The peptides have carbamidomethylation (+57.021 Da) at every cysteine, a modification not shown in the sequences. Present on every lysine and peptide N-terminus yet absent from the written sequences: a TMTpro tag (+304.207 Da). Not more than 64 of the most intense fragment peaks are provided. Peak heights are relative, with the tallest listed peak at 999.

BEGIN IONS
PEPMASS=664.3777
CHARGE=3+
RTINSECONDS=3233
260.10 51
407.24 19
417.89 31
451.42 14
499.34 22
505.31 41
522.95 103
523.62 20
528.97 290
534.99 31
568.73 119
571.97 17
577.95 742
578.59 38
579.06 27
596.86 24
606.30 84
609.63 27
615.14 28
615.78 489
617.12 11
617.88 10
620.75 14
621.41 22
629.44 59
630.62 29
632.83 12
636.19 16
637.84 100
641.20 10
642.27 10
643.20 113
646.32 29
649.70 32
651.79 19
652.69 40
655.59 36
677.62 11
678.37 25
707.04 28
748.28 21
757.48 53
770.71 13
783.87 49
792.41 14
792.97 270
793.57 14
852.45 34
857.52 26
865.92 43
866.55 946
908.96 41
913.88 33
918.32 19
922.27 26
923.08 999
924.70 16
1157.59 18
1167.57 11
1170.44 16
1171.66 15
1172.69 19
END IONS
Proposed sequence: PKPHSEAGTAFIQ
Posterior probability: 0.99
PTMs: only the fixed ones | Formula: C78[13C]14H145N19[15N]4O25 | Calculated monoisotopic mass: 1990.1133 Da | Mass error: -1.0 ppm | Explained intensity: 74% | Backbone bonds with an ion: 9 of 12 | Order not fixed by the main ion series: P1-K2, P3-H4, S5-E6
Annotation: 923.08 = b12^2, 866.55 = b11^2, 577.95 = b11^3, 615.78 = b12^3, 528.97 = b10^3, 792.97 = b10^2, 643.20 = b6^2, 757.48 = b9^2, 260.10 = y2, 417.89 = b2^2, 534.99 = b4^2, 707.04 = b8^2, 857.52 = b11-18^2, 678.37 = b7^2, 1157.59 = y11

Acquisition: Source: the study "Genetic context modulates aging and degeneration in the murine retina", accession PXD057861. Organism of origin: Mus musculus. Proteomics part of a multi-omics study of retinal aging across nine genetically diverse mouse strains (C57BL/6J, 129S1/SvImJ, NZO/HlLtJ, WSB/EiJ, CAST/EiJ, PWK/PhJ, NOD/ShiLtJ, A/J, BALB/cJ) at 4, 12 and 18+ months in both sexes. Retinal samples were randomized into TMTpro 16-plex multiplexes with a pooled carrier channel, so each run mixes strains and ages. Sample details: material: retina; mixed conditions: nine mouse strains at 4, 12 and 18 months, both sexes, plus pooled carrier channel. Digestion: trypsin. Mass spectrometer Orbitrap Eclipse, fragmentation CID. Low-resolution MS/MS; allow 0.5 m/z on fragment masses.